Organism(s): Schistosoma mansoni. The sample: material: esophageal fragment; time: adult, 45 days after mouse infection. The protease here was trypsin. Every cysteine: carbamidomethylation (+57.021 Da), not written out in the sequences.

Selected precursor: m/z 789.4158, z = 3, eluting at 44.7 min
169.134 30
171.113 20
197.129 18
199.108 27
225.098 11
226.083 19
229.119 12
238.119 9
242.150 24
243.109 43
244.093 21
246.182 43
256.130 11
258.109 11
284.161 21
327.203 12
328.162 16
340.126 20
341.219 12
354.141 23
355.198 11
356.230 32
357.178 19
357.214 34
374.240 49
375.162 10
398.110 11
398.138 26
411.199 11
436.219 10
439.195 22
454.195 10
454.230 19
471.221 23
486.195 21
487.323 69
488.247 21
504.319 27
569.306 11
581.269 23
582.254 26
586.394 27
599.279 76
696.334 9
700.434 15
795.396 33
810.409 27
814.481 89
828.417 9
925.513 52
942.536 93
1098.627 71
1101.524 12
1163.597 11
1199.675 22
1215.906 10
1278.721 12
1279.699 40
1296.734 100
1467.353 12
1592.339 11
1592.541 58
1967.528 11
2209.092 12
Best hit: LDQNQPVSTSPTGVQNNVIQVK
Reliability: 0.99
Modifications: none | Elemental formula: C100H168N30O36 | Cleavages seen: 16 of 21 | Neutral mass: 2365.226 Da
Matched peaks:
169.134 30 int. PV-CO
171.113 20 int. PT-CO
197.129 18 int. PV
199.108 27 int. PT
225.098 11 ?
226.083 19 ?
229.119 12 b_2
238.119 9 int. PTG-H2O
242.150 24 int. IQ
243.109 43 int. QN
244.093 21 int. DQ
246.182 43 y_2
256.130 11 int. PTG
258.109 11 ?
284.161 21 int. PVS
327.203 12 int. NVI
328.162 16 int. NNV
340.126 20 ?
341.219 12 int. VIQ
354.141 23 ?
355.198 11 int. PTGV
356.230 32 y_3-H2O
357.178 19 b_3
357.214 34 y_3-NH3
374.240 49 y_3
375.162 10 ?
398.110 11 ?
398.138 26 ?
411.199 11 ?
436.219 10 ?
439.195 22 ?
454.195 10 b_4-NH3
454.230 19 ?
471.221 23 b_4
486.195 21 int. DQNQ
487.323 69 y_4
488.247 21 ?
504.319 27 ?
569.306 11 ?
581.269 23 b_5-H2O
582.254 26 b_5-NH3
586.394 27 y_5
599.279 76 b_5
696.334 9 b_6
700.434 15 y_6
795.396 33 b_7
810.409 27 ?
814.481 89 y_7
828.417 9 ?
925.513 52 y_8-NH3
942.536 93 y_8
1098.627 71 y_10
1101.524 12 ?
1163.597 11 ?
1199.675 22 y_11
1215.906 10 ?
1278.721 12 y_12-H2O
1279.699 40 y_12-NH3
1296.734 100 y_12
1467.353 12 ?
1592.339 11 ?
1592.541 58 ?
1967.528 11 ?
2209.092 12 ?